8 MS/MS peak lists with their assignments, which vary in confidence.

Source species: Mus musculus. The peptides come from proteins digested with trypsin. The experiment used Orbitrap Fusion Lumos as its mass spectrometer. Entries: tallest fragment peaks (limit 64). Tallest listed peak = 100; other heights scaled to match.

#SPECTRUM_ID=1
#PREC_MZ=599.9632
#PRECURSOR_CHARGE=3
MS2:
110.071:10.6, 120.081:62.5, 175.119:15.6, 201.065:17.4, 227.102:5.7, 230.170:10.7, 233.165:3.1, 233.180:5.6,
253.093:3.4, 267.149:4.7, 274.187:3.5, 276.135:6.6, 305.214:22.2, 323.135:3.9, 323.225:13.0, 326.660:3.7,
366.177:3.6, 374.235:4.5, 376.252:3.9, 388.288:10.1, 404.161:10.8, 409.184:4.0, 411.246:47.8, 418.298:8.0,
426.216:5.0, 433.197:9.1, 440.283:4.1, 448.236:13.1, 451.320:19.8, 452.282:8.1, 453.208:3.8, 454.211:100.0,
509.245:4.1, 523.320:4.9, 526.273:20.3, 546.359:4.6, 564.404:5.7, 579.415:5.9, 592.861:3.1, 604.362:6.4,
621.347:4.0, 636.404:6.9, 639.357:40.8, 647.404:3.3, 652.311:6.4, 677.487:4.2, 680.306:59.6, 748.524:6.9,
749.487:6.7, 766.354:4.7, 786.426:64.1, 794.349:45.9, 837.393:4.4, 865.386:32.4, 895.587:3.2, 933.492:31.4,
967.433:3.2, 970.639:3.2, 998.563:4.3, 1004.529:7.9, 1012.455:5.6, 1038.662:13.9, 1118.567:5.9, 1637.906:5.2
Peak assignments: {"175.12": "y1", "274.19": "y2", "411.25": "y3", "526.27": "y4", "639.36": "y5", "786.43": "y6", "933.49": "y7", "1004.53": "y8", "1118.57": "y9", "454.21": "b1", "680.31": "b3", "794.35": "b4", "865.39": "b5", "1012.46": "b6", "509.25": "y4-NH3", "621.35": "y5-H2O", "426.22": "a1", "652.31": "a3", "766.35": "a4", "837.39": "a5", "227.10": "internal PE", "253.09": "internal DH", "366.18": "internal LDH", "110.07": "H immonium", "120.08": "F immonium", "305.21": "tag ion"}
Putative peptide: [+304.2071]-C[+45.9877]PENAFFLDHVR
Confidence: good, 90%
Alternatives: none
Neutral mass: 1796.868 Da

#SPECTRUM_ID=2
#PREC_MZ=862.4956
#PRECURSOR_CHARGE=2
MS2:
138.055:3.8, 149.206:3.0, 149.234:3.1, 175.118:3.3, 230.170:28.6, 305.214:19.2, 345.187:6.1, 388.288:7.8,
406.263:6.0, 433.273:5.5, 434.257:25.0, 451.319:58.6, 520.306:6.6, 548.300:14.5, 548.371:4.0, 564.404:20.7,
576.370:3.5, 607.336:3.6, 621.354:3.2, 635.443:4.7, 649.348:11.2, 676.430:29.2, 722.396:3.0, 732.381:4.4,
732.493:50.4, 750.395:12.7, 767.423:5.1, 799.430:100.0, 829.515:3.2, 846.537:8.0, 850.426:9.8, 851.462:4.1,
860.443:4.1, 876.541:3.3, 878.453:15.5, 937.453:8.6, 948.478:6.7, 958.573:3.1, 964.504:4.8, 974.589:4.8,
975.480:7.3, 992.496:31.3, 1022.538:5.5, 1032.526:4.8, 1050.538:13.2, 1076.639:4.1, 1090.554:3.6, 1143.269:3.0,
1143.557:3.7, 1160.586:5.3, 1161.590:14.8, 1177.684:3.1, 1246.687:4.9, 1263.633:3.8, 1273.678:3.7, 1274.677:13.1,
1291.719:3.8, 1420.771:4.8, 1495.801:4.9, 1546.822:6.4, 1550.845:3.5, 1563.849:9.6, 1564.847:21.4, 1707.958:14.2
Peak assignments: {"451.32": "y1", "564.40": "y2", "635.44": "y3", "732.49": "y4", "846.54": "y5", "974.59": "y6", "434.26": "b1", "548.30": "b2", "649.35": "b3", "750.40": "b4", "878.45": "b5", "992.50": "b6", "1160.59": "b8", "1273.68": "b9", "829.52": "y5-NH3", "732.38": "b4-H2O", "860.44": "b5-H2O", "1143.56": "b8-NH3", "406.26": "a1", "520.31": "a2", "621.35": "a3", "722.40": "a4", "964.50": "a6", "305.21": "tag ion"}
Putative peptide: (tmtpro)-ENTTQNPALK(tmtpro)
Confidence: firm, 99%
Alternatives: none
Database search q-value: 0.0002; Neutral mass: 1722.977 Da

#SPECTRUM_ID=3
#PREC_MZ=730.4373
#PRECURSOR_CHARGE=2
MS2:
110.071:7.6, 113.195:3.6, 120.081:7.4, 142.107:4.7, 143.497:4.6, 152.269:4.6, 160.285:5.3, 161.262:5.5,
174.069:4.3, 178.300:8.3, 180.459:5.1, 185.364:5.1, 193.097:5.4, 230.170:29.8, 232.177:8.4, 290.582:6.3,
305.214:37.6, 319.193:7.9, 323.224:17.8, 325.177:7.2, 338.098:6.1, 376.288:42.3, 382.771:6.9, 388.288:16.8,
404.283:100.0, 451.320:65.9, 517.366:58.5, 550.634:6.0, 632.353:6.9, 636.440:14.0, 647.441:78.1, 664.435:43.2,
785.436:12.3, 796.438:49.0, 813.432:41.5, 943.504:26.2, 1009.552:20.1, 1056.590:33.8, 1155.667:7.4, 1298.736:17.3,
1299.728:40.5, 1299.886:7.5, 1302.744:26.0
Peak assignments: {"451.32": "y1", "647.44": "y3", "796.44": "y4", "943.50": "y5", "1056.59": "y6", "404.28": "b1", "517.37": "b2", "664.44": "b3", "813.43": "b4", "1009.55": "b6", "376.29": "a1", "636.44": "a3", "785.44": "a4", "120.08": "F immonium", "305.21": "tag ion"}
Putative peptide: [+304.2071]-VLFC[+45.9877]PVK[+304.2071]
Confidence: good, 90%
Alternatives: none
Neutral mass: 1458.860 Da

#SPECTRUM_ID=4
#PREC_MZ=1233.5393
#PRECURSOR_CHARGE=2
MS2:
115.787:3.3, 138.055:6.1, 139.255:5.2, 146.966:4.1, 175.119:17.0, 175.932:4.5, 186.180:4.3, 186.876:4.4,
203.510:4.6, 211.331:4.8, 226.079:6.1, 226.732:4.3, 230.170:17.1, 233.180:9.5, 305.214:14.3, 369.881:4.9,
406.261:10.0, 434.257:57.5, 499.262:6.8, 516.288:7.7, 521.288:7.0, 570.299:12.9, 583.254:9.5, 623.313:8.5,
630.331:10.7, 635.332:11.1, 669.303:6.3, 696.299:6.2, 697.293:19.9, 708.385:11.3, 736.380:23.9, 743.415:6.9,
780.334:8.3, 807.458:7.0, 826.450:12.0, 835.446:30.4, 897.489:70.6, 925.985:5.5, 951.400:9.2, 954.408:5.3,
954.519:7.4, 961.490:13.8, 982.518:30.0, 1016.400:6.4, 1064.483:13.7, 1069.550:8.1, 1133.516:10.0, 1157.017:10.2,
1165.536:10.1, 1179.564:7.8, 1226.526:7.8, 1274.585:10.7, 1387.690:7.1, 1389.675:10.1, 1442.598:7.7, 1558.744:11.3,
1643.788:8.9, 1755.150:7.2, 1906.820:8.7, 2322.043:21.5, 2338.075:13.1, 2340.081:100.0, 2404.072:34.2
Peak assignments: {"175.12": "y1", "516.29": "y4", "630.33": "y5", "743.42": "y6", "961.49": "y8", "434.26": "b1", "583.25": "b2", "697.29": "b3", "499.26": "y4-NH3", "826.45": "y7-CH4SO", "897.49": "y8-CH4SO", "1387.69": "y12-CH4SO", "1558.74": "y14-CH4SO", "780.33": "b4-CH4SO", "951.40": "b6-CH4SO", "1064.48": "b7-CH4SO", "406.26": "a1", "669.30": "a3", "305.21": "tag ion"}
Putative peptide: [+304.2071]-EC[+45.9877]NM[+15.9949]GNLIC[+45.9877]DAM[+15.9949]INNNLR
Confidence: good, 90%
Alternatives: none
Neutral mass: 2465.064 Da

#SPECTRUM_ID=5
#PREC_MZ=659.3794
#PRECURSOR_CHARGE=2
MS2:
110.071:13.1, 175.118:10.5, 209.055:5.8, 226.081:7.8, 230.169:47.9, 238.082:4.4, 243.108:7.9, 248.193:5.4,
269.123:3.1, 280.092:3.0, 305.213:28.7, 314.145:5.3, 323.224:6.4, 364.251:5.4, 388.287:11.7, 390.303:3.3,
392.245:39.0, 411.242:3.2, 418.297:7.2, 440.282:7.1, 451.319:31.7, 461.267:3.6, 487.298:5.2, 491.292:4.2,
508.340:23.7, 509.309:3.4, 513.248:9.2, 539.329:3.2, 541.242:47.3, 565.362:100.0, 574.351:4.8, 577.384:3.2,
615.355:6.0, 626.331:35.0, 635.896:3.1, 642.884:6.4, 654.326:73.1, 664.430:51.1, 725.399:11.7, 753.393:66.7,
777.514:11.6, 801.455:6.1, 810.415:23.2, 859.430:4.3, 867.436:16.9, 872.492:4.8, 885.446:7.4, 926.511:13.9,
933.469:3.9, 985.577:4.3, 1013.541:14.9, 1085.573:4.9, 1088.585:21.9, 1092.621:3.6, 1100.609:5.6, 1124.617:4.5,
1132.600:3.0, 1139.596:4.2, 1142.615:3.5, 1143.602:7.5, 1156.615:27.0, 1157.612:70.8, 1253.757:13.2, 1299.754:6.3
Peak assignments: {"451.32": "y1", "508.34": "y2", "565.36": "y3", "664.43": "y4", "777.51": "y5", "926.51": "y6", "392.25": "b1", "541.24": "b2", "654.33": "b3", "753.39": "b4", "810.42": "b5", "867.44": "b6", "364.25": "a1", "513.25": "a2", "626.33": "a3", "725.40": "a4", "305.21": "tag ion"}
Putative peptide: [+304.2071]-SC[+45.9877]IVGGK[+304.2071]
Confidence: good, 90%
Alternatives: none
Neutral mass: 1316.744 Da

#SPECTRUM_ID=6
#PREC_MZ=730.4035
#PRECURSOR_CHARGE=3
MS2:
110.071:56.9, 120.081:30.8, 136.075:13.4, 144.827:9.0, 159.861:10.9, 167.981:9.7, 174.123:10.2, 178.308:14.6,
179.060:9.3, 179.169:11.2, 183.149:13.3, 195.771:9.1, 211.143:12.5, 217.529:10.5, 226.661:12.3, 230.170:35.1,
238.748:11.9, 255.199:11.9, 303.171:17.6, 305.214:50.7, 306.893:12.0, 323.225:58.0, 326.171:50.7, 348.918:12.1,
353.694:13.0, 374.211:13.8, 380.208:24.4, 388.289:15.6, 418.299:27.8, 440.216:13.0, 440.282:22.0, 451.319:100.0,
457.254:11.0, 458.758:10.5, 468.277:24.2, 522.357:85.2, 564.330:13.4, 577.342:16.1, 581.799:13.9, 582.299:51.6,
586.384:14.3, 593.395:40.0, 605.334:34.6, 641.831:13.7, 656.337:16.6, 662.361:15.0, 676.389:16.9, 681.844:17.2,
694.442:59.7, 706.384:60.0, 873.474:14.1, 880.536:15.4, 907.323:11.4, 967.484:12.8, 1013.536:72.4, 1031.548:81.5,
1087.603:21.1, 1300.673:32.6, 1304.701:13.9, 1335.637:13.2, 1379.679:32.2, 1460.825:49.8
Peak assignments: {"451.32": "y1", "522.36": "y2", "593.40": "y3", "694.44": "y4", "880.54": "y6", "468.28": "b1", "605.33": "b2", "303.17": "b2++", "706.38": "b3", "353.69": "b3++", "458.76": "b5++", "1031.55": "b6", "581.80": "b7++", "1013.54": "b6-H2O", "440.28": "a1", "577.34": "a2", "183.15": "internal PL-CO", "211.14": "internal PL", "326.17": "internal PLD", "110.07": "H immonium", "120.08": "F immonium", "136.08": "Y immonium", "305.21": "tag ion"}
Putative peptide: (tmtpro)-YHTPLDMFSVTAAK(tmtpro)
Confidence: firm, 99%
Alternatives: none
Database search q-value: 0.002; Neutral mass: 2188.189 Da

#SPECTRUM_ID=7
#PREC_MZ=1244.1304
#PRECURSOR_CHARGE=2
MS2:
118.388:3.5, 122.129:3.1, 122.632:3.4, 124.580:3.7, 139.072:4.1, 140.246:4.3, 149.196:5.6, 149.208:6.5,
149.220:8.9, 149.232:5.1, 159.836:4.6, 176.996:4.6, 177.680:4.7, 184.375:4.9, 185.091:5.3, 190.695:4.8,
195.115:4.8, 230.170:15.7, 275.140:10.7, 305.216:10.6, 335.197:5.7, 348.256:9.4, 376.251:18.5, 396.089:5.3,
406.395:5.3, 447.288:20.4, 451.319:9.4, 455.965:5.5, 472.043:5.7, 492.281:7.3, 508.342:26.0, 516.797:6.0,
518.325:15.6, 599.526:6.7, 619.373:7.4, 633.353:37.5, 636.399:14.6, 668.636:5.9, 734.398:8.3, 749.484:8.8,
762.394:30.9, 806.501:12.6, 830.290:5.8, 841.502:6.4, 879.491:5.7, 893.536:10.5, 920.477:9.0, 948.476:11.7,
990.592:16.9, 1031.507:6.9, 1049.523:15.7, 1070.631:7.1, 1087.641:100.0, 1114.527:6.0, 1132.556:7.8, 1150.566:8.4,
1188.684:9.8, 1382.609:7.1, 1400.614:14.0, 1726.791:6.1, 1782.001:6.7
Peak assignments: {"451.32": "y1", "508.34": "y2", "636.40": "y3", "749.48": "y4", "806.50": "y5", "893.54": "y6", "990.59": "y7", "1087.64": "y8", "1188.68": "y9", "376.25": "b1", "447.29": "b2", "518.33": "b3", "633.35": "b4", "762.39": "b5", "948.48": "b6", "1049.52": "b7", "1150.57": "b8", "1400.61": "b10", "619.37": "y3-NH3", "1031.51": "b7-H2O", "1132.56": "b8-H2O", "1382.61": "b10-H2O", "348.26": "a1", "734.40": "a5", "920.48": "a6", "185.09": "internal PS", "195.12": "internal PP", "305.22": "tag ion"}
Putative peptide: [+304.2071]-AAADEWTTC[+45.9877]TPPSGLQGK[+304.2071]
Confidence: good, 90%
Alternatives: none
Neutral mass: 2486.246 Da

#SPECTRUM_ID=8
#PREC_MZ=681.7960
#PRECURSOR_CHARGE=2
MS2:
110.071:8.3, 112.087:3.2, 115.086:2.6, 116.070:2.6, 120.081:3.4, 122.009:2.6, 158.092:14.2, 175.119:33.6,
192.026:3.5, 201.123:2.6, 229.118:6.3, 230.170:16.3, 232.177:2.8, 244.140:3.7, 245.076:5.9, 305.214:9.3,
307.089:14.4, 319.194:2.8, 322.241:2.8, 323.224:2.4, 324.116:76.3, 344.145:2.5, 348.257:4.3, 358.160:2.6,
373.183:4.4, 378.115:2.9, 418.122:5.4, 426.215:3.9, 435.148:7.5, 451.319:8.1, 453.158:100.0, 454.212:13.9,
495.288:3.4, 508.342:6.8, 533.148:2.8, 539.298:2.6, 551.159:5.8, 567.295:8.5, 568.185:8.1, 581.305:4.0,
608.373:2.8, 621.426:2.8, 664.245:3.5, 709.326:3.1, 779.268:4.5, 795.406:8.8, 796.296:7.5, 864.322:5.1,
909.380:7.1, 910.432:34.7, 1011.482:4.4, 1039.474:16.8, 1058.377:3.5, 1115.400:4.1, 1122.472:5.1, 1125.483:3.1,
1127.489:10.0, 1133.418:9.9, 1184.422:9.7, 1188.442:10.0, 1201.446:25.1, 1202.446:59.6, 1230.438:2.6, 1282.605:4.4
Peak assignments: {"175.12": "y1", "324.12": "y2", "453.16": "y3", "568.19": "y4", "796.30": "y6", "909.38": "y7", "454.21": "b1", "567.30": "b2", "795.41": "b4", "910.43": "b5", "1039.47": "b6", "158.09": "y1-NH3", "307.09": "y2-NH3", "435.15": "y3-H2O", "551.16": "y4-NH3", "664.25": "y5-NH3", "779.27": "y6-NH3", "426.22": "a1", "539.30": "a2", "1011.48": "a6", "201.12": "internal ID-CO", "229.12": "internal ID", "245.08": "internal DE", "344.15": "internal DID", "358.16": "internal IDE", "112.09": "R-NH3 immonium", "305.21": "tag ion"}
Putative peptide: [+304.2071]-C[+45.9877]IDIDEC[+45.9877]R
Confidence: tentative, 45%
Alternatives: [+304.2071]-C[+45.9877]LDIDEC[+45.9877]R - tentative, 45%
Neutral mass: 1361.577 Da